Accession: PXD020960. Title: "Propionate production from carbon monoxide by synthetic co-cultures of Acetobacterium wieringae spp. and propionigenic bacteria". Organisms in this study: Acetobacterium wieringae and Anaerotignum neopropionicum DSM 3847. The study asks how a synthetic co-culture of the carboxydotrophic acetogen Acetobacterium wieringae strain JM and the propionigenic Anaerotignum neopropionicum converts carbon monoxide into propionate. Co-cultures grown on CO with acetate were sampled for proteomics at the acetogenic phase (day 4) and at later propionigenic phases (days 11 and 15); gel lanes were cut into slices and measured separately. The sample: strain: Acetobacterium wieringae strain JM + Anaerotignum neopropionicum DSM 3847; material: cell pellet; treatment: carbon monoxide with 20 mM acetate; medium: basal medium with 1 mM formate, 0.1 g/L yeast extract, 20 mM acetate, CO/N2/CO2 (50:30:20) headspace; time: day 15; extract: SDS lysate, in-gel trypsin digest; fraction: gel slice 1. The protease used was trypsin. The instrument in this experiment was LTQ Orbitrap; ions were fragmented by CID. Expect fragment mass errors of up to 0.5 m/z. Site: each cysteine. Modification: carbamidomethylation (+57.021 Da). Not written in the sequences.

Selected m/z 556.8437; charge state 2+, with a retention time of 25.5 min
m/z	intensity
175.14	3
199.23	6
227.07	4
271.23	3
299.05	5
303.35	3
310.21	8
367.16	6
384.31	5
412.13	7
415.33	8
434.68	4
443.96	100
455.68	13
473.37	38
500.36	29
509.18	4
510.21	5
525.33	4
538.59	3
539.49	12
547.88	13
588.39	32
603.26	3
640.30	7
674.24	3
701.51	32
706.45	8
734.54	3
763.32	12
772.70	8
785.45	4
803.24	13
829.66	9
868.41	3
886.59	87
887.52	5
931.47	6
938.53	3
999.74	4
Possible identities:
#1 LLGGAIDGLKR (confident, 99%)
Modified residues: none; Chemical formula: C49H89N15O14; Calculated monoisotopic mass: 1111.6713 Da; Mass error: +1.4 ppm; Matched intensity: 78%; Protein's organism: Acetobacterium wieringae; Observed mass: 1111.673 Da; Residues the ladder does not order: G8-L9
Annotated peaks:
* 175.14 = y1
* 303.35 = y2
* 473.37 = y4
* 588.39 = y5
* 701.51 = y6
* 772.70 = y7
* 829.66 = y8
* 415.33 = y8++
* 886.59 = y9
* 443.96 = y9++
* 999.74 = y10
* 500.36 = y10++
* 227.07 = b2
* 412.13 = b5
* 525.33 = b6
* 640.30 = b7
* 938.53 = b10
* 868.41 = y9-H2O
* 199.23 = a2
* 384.31 = a5
* 547.88 = parent-H2O++
* 887.52 = y9 iso1